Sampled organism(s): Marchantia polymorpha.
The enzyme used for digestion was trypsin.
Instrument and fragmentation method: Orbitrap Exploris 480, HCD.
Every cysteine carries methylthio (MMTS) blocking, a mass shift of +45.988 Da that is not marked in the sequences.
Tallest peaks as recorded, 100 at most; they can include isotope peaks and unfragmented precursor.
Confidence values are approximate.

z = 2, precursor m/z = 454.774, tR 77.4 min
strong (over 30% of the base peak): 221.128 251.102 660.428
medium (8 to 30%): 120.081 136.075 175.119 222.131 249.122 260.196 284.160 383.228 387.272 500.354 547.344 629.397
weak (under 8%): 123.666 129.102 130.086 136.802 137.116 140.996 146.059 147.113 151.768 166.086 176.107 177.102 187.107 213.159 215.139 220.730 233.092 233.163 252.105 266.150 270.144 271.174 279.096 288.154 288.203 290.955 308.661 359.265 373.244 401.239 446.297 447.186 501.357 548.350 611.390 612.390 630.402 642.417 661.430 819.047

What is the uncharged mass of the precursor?
907.533 Da; that is (m/z − 1.00728) times 2.

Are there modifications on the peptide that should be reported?
No, nothing to report.

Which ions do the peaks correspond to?
147.113: y1 | 260.196: y2 | 359.265: y3 | 446.297: y4 | 547.344: y5 | 660.428: y6 | 249.122: b2 | 129.102: y1-H2O | 130.086: y1-NH3 | 215.139: y4-NH3 2+ | 642.417: y6-H2O | 221.128: a2 | 187.107: internal SV | 213.159: internal VI | 270.144: internal TSV-H2O | 288.154: internal TSV | 401.239: internal LTSV | 120.081: imm. F | 222.131: a2 iso1 | 548.350: y5 iso1 | 661.430: y6 iso1

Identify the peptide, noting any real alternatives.
TFLTSVIK
Estimated probability: 0.99
Competing matches: none close

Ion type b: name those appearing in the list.
b2.

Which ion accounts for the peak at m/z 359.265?
The annotation at m/z 359.265 is y3, which stands for the last 3 residues (VIK), charge 1+.

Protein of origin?
Enoyl reductase (ER) domain-containing protein (AXG93_3818s1420, A0A176VGW6), residues 430 to 437; number of other genes with the same peptide: 1.

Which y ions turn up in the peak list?
y1, y2, y3, y4, y5 and y6.